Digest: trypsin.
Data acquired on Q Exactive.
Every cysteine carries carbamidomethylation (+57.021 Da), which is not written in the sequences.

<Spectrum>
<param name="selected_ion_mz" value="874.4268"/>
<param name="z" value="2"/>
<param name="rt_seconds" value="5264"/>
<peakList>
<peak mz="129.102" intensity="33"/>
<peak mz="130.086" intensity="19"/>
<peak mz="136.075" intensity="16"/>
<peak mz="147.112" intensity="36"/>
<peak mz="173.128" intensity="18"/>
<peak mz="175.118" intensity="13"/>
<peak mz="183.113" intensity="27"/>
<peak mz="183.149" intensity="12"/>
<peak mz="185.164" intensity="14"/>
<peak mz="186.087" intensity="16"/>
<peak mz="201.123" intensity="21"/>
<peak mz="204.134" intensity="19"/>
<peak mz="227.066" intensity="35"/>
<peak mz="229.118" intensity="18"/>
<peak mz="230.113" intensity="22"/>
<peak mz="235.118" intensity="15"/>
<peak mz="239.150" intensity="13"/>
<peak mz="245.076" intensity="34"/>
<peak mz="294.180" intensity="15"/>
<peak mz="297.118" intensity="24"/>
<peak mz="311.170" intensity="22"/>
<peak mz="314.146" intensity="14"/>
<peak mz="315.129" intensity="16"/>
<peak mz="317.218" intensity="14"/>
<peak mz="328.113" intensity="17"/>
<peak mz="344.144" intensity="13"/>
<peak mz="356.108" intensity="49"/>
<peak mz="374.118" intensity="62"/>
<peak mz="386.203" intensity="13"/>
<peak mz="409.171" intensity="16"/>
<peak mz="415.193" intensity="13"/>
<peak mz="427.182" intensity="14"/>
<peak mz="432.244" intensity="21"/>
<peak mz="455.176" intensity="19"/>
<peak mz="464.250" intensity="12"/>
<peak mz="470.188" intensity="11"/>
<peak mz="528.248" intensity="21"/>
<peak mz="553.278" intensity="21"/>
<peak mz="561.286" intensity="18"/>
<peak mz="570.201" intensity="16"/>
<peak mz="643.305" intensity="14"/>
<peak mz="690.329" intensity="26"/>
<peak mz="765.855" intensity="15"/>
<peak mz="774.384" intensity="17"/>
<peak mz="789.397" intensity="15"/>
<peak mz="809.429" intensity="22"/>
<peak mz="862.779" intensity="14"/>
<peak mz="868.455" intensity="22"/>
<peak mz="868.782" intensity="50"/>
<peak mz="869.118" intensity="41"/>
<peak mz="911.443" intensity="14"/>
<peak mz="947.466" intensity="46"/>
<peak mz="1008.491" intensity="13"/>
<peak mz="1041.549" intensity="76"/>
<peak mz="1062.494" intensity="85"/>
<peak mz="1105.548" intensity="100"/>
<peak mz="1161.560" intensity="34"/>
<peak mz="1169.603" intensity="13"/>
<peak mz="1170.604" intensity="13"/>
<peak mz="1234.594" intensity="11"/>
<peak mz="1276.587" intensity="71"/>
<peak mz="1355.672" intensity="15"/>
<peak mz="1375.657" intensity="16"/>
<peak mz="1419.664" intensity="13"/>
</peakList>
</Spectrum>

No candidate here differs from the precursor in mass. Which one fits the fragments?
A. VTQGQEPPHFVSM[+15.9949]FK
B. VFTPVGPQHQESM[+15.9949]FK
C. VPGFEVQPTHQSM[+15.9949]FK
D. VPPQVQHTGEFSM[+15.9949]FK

A, i.e. VTQGQEPPHFVSM[+15.9949]FK. The number of matched b and y ions is 13 for A, 3 for B, 3 for C and 3 for D.

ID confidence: firm, 99%
Marked peaks:
- 129.102: y1-H2O
- 130.086: y1-NH3
- 147.112: y1
- 173.128: a2
- 183.113: b2-H2O
- 201.123: b2
- 294.180: y2
- 297.118: internal GQE-H2O
- 311.170: b3-H2O
- 314.146: internal QGQ
- 315.129: internal GQE
- 386.203: b4
- 415.193: internal TQGQ
- 464.250: y4-CH4SO
- 528.248: y4
- 553.278: y9 2+
- 643.305: b6
- 765.855: y13-NH3 2+
- 774.384: y6
- 911.443: y7
- 1008.491: y8
- 1041.549: y9-CH4SO
- 1105.548: y9
- 1234.594: y10
- 1355.672: y12-CH4SO
- 1419.664: y12